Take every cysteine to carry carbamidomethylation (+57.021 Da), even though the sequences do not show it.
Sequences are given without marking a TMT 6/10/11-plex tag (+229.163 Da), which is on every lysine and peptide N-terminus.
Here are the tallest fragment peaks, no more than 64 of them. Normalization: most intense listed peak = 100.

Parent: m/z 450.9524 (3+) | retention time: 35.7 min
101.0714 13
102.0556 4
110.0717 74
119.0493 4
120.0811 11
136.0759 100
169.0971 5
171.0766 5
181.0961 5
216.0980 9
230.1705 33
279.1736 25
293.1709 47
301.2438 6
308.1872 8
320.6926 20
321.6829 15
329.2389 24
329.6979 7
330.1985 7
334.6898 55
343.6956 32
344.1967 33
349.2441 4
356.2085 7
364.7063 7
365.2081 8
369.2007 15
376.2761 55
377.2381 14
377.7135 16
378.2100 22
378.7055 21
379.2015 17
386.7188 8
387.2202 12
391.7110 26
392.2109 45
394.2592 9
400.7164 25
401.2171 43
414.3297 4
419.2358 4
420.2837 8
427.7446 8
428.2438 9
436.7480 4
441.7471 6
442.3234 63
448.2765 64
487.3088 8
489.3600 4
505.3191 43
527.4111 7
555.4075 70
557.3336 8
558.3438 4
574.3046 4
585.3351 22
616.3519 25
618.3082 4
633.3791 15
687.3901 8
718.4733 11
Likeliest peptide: VIIYQEK
Posterior probability: 0.99
Mods: only the fixed ones | Formula: C58[13C]8H109N11[15N]2O16 | Theoretical neutral mass: 1349.8324 Da | Precursor mass error: +2.2 ppm | Bonds covered: 6 of 6 | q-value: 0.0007 | Protein: Poly(U)-binding-splicing factor PUF60 (Puf60, Q9WV25) | Location: 501-507 | Species: Rattus norvegicus | Residues whose order the peaks leave open: none
Peak identities:
immonium Q	101.0714
immonium E	102.0556
immonium Y	136.0759
intact tag	230.1705
a1	301.2438
y3-H2O++	308.1872
b1	329.2389
y1	376.2761
a2	414.3297
b2	442.3234
y2-H2O	487.3088
y2	505.3191
a3	527.4111
b3	555.4075
y3-NH3	616.3519
y3	633.3791
b4	718.4733

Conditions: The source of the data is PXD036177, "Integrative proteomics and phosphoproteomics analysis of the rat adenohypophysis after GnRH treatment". Sample from Rattus norvegicus. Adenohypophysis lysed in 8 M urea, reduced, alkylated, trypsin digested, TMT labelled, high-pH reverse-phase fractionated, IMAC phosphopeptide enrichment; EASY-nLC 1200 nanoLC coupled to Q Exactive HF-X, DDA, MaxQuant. Conditions of this sample: material: adenohypophysis; multiplexed conditions: negative control and GnRH (gonadorelin) treated. The enzyme used for digestion was trypsin. Peptides were fragmented with HCD.